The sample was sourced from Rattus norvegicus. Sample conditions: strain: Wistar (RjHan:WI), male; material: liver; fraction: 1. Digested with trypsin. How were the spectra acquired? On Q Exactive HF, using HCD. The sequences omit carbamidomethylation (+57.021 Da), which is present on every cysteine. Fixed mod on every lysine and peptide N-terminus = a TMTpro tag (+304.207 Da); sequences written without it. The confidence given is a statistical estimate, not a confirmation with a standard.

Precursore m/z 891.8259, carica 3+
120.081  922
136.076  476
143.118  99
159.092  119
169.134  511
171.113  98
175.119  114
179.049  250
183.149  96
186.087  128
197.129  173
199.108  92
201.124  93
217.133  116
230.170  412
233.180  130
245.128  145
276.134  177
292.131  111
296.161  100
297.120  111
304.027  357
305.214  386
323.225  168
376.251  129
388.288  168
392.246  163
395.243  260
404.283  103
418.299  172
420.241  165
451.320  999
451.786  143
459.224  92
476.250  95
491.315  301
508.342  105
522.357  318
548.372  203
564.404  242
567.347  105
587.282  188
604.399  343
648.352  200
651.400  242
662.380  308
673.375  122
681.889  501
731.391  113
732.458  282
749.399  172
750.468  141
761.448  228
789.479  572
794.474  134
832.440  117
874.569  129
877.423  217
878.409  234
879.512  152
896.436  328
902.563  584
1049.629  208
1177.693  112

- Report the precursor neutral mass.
  2672.456 Da; that is (m/z − 1.00728) times 3.

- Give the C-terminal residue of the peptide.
  It is lysine (K).

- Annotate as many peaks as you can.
  - 451.32: y1
- 522.36: y2
- 651.40: y3
- 750.47: y4
- 879.51: y5
- 392.25: b1
- 491.32: b2
- 604.40: b3
- 732.46: b4
- 789.48: b5
- 902.56: b6
- 1049.63: b7
- 1177.69: b8
- 874.57: a6
- 120.08: Imm-F
- 305.21: tag ion

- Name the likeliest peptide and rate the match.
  {"SVIQGLFQQGMMGIEVEAK": "very strong, 99%"}

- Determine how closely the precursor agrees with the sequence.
  That is an error of +1.2 ppm, since the calculated m/z is 891.8248.